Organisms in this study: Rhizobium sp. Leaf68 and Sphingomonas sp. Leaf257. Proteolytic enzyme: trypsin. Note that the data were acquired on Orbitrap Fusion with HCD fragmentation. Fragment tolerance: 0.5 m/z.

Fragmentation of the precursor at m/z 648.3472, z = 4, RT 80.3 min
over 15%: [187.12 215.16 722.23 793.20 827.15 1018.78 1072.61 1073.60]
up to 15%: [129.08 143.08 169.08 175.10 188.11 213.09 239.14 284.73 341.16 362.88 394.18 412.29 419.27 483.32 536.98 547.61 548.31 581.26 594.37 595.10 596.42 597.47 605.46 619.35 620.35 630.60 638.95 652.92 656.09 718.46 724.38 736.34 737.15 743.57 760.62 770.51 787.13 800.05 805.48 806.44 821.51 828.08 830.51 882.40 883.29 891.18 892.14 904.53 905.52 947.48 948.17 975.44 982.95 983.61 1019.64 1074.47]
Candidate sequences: {"TLPDKAAIQLNDTHPAVSVAELMR": "firm"}
PTMs: none | Calculated monoisotopic mass: 2589.3585 Da | Precursor error: +0.5 ppm | Backbone bonds with an ion: 19 of 23 | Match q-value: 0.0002 | Order taken from the database: T1-L2, P3-D4, N11-D12, L22-M23
Ions assigned:
y1 175.10
a2 187.12
b2 215.16
y3 419.27
y10²⁺ 536.98
y4 548.31
b17³⁺ or y11-H2O²⁺ 596.42
y11²⁺ 605.46
y5 619.35
y5 isotope 620.35
y12²⁺ 656.09
y6 718.46
y20³⁺ 722.23
y14²⁺ 770.51
y22³⁺ 793.20
y7 805.48
y7 isotope 806.44
y15²⁺ 827.15
y16²⁺ 891.18
y8 904.53
y8 isotope 905.52
y17²⁺ 947.48
y9 975.44
y18²⁺ 982.95
y19²⁺ 1018.78
y10 1072.61
y10 isotope 1073.60